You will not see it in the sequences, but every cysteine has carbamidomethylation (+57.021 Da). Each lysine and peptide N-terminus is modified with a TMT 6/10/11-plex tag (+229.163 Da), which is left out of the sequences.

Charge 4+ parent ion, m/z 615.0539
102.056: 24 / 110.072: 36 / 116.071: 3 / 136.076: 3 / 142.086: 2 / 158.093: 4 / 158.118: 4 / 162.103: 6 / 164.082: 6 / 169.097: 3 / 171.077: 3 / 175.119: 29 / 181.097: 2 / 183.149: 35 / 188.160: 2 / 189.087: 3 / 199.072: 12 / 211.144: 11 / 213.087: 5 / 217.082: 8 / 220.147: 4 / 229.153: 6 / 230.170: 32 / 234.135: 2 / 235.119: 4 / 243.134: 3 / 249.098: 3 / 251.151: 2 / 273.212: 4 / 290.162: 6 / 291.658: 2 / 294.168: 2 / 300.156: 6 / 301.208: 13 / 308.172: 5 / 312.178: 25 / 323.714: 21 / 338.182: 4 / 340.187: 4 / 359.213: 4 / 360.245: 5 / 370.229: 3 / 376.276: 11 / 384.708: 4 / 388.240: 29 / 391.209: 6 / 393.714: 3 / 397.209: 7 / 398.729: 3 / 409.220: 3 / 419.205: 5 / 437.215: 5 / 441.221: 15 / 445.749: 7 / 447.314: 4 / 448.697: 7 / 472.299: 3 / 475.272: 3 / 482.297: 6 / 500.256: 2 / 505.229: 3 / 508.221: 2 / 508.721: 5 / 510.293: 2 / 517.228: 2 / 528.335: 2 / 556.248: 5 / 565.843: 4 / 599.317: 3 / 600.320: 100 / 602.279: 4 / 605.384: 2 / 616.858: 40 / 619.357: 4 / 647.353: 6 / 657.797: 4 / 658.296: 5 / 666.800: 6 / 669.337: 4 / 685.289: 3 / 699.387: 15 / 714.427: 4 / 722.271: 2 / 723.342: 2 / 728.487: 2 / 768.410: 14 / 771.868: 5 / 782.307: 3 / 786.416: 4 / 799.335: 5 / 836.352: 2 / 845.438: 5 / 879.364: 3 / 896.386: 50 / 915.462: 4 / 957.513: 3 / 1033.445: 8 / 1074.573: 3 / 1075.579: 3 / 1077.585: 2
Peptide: ASPDVSEPIEGLHPNEDEHR
Confidence: 99%
Modified residues: only the fixed ones
Chemical formula: C101[13C]4H162N29[15N]O38
Precursor mass error: +3.8 ppm
Intensity explained: 71%
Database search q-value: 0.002
From protein: Platelet glycoprotein 4 (Cd36, Q08857)
Taxon: Mus musculus
Neutral mass: 2456.186 Da
Peptide ends: one end was not made by the enzyme
Order taken from the database: P3-D4, G11-L12
Assigned peaks:
| m/z | ion |
|---|---|
| 102.056 | immonium E |
| 110.072 | immonium H |
| 158.093 | y1-NH3 |
| 175.119 | y1 |
| 183.149 | int(PI-CO) |
| 189.087 | int(SE-CO) |
| 199.072 | int(SE-H2O) |
| 211.144 | int(PI) |
| 213.087 | int(PD) |
| 217.082 | int(SE) |
| 230.170 | intact tag |
| 235.119 | int(HP) |
| 243.134 | int(IE) |
| 251.151 | int(LH) |
| 273.212 | a1 |
| 294.168 | y2-H2O |
| 300.156 | int(IEG) |
| 301.208 | b1 |
| 308.172 | int(GLH) |
| 312.178 | y2 |
| 340.187 | int(EPI) |
| 360.245 | a2 |
| 370.229 | b2-H2O |
| 388.240 | b2 |
| 397.209 | int(PIEG) |
| 437.215 | int(EGLH) |
| 441.221 | y3 |
| 448.697 | y7++ |
| 508.221 | y8-H2O++ |
| 510.293 | int(PIEGL) |
| 517.228 | y8++ |
| 556.248 | y4 |
| 600.320 | b4 |
| 602.279 | y10++ |
| 647.353 | int(PIEGLH) |
| 657.797 | y11-H2O++ |
| 658.296 | y11-H2O++ iso1 |
| 666.800 | y11++ |
| 685.289 | y5 |
| 699.387 | b5 |
| 722.271 | int(PNEDEH) |
| 723.342 | y12++ |
| 768.410 | b6-H2O |
| 771.868 | y13++ |
| 782.307 | y6-NH3 |
| 786.416 | b6 |
| 799.335 | y6 |
| 879.364 | y7-NH3 |
| 896.386 | y7 |
| 915.462 | b7 |
| 1033.445 | y8 |

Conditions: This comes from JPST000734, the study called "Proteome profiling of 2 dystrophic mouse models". Sample origin: Mus musculus. Recorded for this sample: strain: C57BL/6 background; material: tibialis anterior muscle; health: mixed: healthy and Duchenne muscular dystrophy models; time: 16 weeks of age; multiplexed genotypes: wild type, mdx, mdx52 (3 mice each); fraction: IEF fraction 35. The digesting enzyme was trypsin. The mass spectrometer used was Q Exactive, with HCD as the fragmentation method.